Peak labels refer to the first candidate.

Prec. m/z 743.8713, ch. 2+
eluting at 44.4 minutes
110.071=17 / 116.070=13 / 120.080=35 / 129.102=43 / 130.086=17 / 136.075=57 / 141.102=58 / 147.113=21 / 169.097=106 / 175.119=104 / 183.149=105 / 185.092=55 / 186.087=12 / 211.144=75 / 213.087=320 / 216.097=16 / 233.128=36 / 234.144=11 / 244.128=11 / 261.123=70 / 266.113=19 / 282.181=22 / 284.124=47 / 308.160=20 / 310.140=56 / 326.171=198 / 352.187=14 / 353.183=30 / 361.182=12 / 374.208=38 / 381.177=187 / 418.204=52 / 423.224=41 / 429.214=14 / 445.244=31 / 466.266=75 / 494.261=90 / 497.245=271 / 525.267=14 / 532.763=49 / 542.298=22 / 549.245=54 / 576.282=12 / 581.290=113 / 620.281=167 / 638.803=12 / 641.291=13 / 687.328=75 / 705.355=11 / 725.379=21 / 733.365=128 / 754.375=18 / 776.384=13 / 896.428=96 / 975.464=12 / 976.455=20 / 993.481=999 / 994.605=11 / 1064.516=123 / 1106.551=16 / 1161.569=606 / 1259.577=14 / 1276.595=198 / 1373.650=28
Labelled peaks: y9 993.481, y11 1161.569, PD internal 213.087, y9(2+) 497.245, y12 1276.595, b3 326.171, PDPA internal 381.177, y6 620.281, y7 733.365, y10 1064.516, y11(2+) 581.290, PA internal 169.097, a2 183.149, y1 175.119, y8 896.428, b5 494.261, y13(2+) 687.328, b2 211.144, a5 466.266, PY internal 261.123, PA-28 internal 141.102, immonium Y 136.075, PDP internal 310.140, PD-28 internal 185.092, y5 549.245, y4 418.204, y10(2+) 532.763, DPA internal 284.124, b4 423.224, PYI internal 374.208, PY-28 internal 233.128, APYI internal 445.244, y13 1373.650, PAPYI internal 542.298, b3-18 308.160, y9-17 976.455, b7 754.375, PAPY internal 429.214, y12-17 1259.577, PDPAPY internal 641.291, PYIAM internal 576.282, y9-18 975.464, y3 361.182, y12(2+) 638.803
Shortlist:
1. LPDPAPYIAMGADR (99%)
Modifications: none
Formula: C66H103N17O20S
Calculated mass: 1485.7286 Da
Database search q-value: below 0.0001
Precursor neutral mass: 1485.728 Da
Order not fixed by the main ion series: A12-D13

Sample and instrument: Sample organism: Prevotella intermedia ATCC 25611 = DSM 20706. Sample conditions: strain: ATCC 25611. Enzyme used for proteolysis: trypsin. The mass spectrometer was Orbitrap Fusion Lumos.